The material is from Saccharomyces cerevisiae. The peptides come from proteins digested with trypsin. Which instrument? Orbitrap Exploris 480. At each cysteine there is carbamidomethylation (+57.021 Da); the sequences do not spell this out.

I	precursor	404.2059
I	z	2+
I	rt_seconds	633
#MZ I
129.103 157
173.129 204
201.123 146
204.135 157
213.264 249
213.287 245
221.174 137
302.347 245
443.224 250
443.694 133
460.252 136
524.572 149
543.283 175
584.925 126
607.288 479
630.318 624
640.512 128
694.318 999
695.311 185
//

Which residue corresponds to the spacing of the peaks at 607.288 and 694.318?
The gap equals 87.030 and corresponds to serine (S), which has a residue mass of 87.032.

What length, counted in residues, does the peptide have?
Length: 7 residues.

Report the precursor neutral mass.
The value is 806.397 Da, the product of (m/z − 1.00728) and 2.

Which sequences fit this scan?
LSM(+15.99)QQGK (confident)

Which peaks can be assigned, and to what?
204.135: y2 | 460.252: y4 | 607.288: y5 | 694.318: y6 | 201.123: b2 | 129.103: y1-18 | 443.224: y4-17 | 630.318: y6-64 | 173.129: a2

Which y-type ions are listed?
y2, y4, y5 and y6.